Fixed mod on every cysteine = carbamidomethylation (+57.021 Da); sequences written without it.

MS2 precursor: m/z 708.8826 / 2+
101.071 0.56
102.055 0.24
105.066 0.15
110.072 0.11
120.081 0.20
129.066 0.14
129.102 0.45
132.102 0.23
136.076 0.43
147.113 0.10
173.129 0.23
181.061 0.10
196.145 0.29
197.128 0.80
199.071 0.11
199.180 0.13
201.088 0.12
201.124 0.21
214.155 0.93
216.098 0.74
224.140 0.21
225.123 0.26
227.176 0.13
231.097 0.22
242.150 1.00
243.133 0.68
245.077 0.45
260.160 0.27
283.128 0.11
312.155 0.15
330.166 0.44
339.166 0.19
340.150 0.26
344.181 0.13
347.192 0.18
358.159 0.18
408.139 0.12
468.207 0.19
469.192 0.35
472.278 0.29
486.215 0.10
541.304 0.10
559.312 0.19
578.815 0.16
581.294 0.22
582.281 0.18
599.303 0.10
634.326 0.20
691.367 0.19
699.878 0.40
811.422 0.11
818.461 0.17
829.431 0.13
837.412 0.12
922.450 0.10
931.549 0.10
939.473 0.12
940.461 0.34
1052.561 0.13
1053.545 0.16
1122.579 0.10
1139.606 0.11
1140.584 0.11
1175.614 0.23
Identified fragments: 132.102: y1, 260.160: y2, 347.192: y3, 818.461: y7, 931.549: y8, 1175.614: y10, 242.150: b2, 486.215: b4, 599.303: b5, 243.133: y2-NH3, 330.166: y3-NH3, 224.140: b2-H2O, 225.123: b2-NH3, 339.166: b3-H2O, 340.150: b3-NH3, 468.207: b4-H2O, 469.192: b4-NH3, 581.294: b5-H2O, 582.281: b5-NH3, 811.422: b7-NH3, 939.473: b8-H2O, 940.461: b8-NH3, 1052.561: b9-H2O, 1053.545: b9-NH3, 1140.584: b10-NH3, 634.326: b11-H2O++, 101.071: a1, 214.155: a2, 699.878: prec-H2O++, 173.129: int. LS-CO, 201.124: int. LS, 216.098: int. SQ, 231.097: int. TE, 245.077: int. DE, 344.181: int. TEL, 358.159: int. LDE, 472.278: int. ELKT, 102.055: immonium E
Putative IDs:
* QLDELKTELSQL, probability 99%
Mods: none
Elemental formula: C61H105N15O23
Calculated monoisotopic mass: 1415.7508 Da
Share of listed intensity explained: 70%
Bonds covered: 6 of 11
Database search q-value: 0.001
Neutral mass: 1415.751 Da
Cleavage: one end was not made by the enzyme
Order not shown by the fragments: Q1-L2, D3-E4, K6-L9

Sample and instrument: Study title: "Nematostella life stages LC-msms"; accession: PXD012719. The sample material stems from Nematostella vectensis. Digested with trypsin. Mass spectrometer Q Exactive, fragmentation HCD.